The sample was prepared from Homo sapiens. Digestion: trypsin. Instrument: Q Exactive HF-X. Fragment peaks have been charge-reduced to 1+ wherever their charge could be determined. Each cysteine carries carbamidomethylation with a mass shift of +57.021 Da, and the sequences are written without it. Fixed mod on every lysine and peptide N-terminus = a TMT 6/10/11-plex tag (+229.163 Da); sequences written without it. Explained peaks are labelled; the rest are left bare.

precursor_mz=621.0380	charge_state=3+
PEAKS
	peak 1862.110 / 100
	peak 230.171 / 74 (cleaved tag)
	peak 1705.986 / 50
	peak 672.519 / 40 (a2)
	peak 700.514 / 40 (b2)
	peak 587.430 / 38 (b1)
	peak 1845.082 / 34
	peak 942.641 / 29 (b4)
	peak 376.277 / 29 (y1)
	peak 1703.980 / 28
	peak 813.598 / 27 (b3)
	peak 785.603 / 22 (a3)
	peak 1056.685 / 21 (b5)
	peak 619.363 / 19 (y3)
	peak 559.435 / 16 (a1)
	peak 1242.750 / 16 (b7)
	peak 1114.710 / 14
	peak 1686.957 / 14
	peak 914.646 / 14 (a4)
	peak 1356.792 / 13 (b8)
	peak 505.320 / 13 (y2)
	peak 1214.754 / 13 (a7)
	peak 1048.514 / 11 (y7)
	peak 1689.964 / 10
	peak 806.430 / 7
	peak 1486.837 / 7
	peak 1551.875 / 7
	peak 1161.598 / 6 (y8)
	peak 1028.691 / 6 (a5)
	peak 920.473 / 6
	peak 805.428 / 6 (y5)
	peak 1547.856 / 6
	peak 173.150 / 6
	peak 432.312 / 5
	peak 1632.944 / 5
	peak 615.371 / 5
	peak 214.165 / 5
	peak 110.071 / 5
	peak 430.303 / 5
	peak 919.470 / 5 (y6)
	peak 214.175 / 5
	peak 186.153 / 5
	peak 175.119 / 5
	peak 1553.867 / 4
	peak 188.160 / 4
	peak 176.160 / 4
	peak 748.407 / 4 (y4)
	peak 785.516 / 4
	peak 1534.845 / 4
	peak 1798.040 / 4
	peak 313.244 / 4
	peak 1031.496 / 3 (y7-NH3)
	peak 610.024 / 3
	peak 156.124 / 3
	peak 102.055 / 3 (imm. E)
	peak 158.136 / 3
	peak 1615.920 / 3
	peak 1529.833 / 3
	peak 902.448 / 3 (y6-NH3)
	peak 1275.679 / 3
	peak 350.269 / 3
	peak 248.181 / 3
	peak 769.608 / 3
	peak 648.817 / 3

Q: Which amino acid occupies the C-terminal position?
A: K, lysine.

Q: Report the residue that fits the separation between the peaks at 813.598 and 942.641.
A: The residue mass of glutamate (E) is 129.043, which matches the gap of 129.043.

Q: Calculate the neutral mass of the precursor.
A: (m/z − 1.00728) × 3 = 1860.092 Da.

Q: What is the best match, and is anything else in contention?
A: KIIENGENEK [secure, 99%]

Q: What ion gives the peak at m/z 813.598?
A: The ion b3 accounts for m/z 813.598: the first 3 residues (KII), charge 1+.

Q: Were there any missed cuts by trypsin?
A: 1 found, after K1.

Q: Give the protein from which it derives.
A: Oligoribonuclease, mitochondrial (REXO2, Q9Y3B8), residues 225 to 234.

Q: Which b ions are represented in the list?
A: b1, b2, b3, b4, b5, b7 and b8.